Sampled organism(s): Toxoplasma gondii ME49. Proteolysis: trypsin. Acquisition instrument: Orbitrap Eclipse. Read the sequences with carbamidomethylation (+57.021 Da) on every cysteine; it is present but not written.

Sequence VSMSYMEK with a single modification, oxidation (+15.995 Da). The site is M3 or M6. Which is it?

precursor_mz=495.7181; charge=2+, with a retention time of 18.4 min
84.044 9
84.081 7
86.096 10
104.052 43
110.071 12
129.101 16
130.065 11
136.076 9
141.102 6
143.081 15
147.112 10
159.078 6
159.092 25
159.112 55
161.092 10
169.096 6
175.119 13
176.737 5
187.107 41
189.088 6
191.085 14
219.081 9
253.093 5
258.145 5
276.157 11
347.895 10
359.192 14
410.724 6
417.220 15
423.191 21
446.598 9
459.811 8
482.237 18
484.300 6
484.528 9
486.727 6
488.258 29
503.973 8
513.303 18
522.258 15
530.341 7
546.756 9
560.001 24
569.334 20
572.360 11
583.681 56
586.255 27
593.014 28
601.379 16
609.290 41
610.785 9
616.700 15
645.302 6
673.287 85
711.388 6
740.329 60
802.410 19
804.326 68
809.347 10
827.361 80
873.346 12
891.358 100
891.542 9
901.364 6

The peptide is VSMSYM[Oxidation]EK, with the modification on M6. A modification at M6 accounts for y3 at 423.191, y4 at 586.255 and y5 at 673.287, whereas one at M3 does not.

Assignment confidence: confident, 99%
Interpreted peaks: 891.358: y7, 673.287: y5, 827.361: y7-CH4SO, 804.326: y6, 740.329: y6-CH4SO, 159.112: a2, 104.052: immonium M, 187.107: b2, 609.290: y5-CH4SO, 586.255: y4, 423.191: y3, 129.101: y1-H2O, 522.258: y4-CH4SO, 359.192: y3-CH4SO, 873.346: y7-H2O, 276.157: y2, 147.112: y1, 84.044: immonium E-H2O, 136.076: immonium Y, 84.081: immonium K-NH3, 169.096: b2-H2O, 258.145: y2-H2O